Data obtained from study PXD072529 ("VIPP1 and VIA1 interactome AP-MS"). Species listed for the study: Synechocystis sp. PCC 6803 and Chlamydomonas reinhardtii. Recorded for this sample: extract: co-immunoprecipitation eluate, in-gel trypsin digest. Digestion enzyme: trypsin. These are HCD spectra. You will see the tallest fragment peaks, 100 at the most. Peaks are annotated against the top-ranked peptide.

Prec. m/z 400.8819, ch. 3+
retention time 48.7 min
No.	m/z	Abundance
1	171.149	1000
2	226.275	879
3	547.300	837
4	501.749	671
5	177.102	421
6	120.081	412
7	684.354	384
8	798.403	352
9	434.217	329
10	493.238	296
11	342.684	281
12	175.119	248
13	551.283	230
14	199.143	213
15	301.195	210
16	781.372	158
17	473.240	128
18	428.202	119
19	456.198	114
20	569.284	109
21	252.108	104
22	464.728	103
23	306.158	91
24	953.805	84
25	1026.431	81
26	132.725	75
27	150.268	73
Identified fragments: 120.081 = imm(F), 171.149 = a2, 175.119 = y1, 199.143 = b2, 252.108 = int NH, 306.158 = y2, 342.684 = y5(2+), 434.217 = y3, 456.198 = int GFNH, 464.728 = y7-NH3(2+), 473.240 = y7(2+), 493.238 = y8-NH3(2+), 501.749 = y8(2+), 547.300 = y4, 551.283 = y9(2+), 684.354 = y5, 781.372 = y6-NH3, 798.403 = y6
Candidate peptides:
  VVGFNHIQMR, probability 0.99
Modified residues: none
Theoretical neutral mass: 1199.6233 Da
Precursor error: +0.4 ppm
Matched intensity: 74%
Cleavages seen: 9 of 9
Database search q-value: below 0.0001
Neutral mass: 1199.624 Da
Order not fixed by the main ion series: none